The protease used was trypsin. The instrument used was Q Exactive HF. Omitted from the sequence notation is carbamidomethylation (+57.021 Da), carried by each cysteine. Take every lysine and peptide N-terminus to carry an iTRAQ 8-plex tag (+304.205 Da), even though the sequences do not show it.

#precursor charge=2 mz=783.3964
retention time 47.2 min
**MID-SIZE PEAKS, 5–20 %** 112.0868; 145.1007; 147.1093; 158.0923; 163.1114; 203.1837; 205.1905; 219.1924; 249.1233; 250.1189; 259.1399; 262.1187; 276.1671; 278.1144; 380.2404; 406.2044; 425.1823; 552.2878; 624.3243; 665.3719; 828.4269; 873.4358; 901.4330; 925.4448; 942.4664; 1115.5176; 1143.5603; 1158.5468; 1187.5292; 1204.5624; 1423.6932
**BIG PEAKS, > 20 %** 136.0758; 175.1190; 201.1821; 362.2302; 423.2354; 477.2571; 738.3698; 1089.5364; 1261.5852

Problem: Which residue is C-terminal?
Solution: Arginine [R].

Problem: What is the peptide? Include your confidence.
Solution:
#1 GN(deam)FNYIEFTR (near certain)

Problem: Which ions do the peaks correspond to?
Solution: R-NH3 immonium at 112.0868 | Y immonium at 136.0758 | y1-NH3+ at 158.0923 | y1+ at 175.1190 | int FT at 249.1233 | int NY-CO at 250.1189 | y2-NH3+ at 259.1399 | int FN at 262.1187 | y2+ at 276.1671 | int NY at 278.1144 | b1+ at 362.2302 | y3-NH3+ at 406.2044 | y3+ at 423.2354 | int FNY at 425.1823 | b2+ at 477.2571 | b3+ at 624.3243 | y5+ at 665.3719 | b4+ at 738.3698 | y6+ at 828.4269 | a5+ at 873.4358 | b5+ at 901.4330 | y7-NH3+ at 925.4448 | y7+ at 942.4664 | y8+ at 1089.5364 | b7+ at 1143.5603 | y9-NH3+ at 1187.5292 | y9+ at 1204.5624

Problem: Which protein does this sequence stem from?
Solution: Myosin light chain 12A (MYL12A, A0A452EV89), residues 158 to 167 (not unique: other genes encoding it, 1).

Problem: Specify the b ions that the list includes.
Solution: b1, b2, b3, b4, b5 and b7.

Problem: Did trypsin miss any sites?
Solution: Zero.